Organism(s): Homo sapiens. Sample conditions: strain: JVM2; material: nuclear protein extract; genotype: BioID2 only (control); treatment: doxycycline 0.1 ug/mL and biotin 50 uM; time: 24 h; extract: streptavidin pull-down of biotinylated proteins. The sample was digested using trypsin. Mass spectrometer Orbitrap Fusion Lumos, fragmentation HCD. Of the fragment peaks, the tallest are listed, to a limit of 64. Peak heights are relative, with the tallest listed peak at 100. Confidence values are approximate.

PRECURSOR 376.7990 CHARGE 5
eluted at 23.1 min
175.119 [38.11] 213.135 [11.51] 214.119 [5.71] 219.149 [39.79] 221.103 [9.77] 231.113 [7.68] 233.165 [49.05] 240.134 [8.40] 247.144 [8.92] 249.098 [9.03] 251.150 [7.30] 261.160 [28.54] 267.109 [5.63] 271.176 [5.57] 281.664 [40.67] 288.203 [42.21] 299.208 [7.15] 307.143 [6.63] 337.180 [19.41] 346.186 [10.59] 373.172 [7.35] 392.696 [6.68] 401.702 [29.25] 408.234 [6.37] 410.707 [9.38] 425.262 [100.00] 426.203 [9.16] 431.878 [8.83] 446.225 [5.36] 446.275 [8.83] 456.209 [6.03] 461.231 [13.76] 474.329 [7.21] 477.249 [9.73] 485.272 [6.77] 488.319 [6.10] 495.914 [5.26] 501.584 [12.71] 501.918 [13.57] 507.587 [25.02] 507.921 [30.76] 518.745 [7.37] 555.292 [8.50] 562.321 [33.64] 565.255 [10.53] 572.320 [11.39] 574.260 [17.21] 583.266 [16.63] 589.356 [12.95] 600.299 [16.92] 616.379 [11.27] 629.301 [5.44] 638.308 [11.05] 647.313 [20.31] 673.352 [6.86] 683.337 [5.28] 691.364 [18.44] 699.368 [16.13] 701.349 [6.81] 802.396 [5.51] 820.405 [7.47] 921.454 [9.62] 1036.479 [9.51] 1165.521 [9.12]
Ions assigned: 175.119 (y1); 288.203 (y2); 425.262 (y3); 213.135 (y3^2); 562.321 (y4); 281.664 (y4^2); 691.364 (y5); 346.186 (y5^2); 820.405 (y6); 410.707 (y6^2); 921.454 (y7); 461.231 (y7^2); 1036.479 (y8); 518.745 (y8^2); 1165.521 (y9); 583.266 (y9^2); 647.313 (y10^2); 431.878 (y10^3); 507.587 (y13^3); 261.160 (b2); 271.176 (y2-NH3); 408.234 (y3-NH3); 673.352 (y5-H2O); 337.180 (y5-H2O^2); 802.396 (y6-H2O); 401.702 (y6-H2O^2); 574.260 (y9-H2O^2); 638.308 (y10-H2O^2); 233.165 (a2); 214.119 (internal VGG); 219.149 (internal FV-CO); 247.144 (internal FV); 249.098 (internal EH-H2O); 251.150 (internal HL); 267.109 (internal EH); 299.208 (internal GIK); 373.172 (internal KED); 507.921 (y13^3+i)
Sequence: IFVGGIKEDTEEHHLR
Certainty: toss-up
Could also be: LFVGGIKEDTEEHHLR, toss-up
Mass alone cannot separate the I and L versions.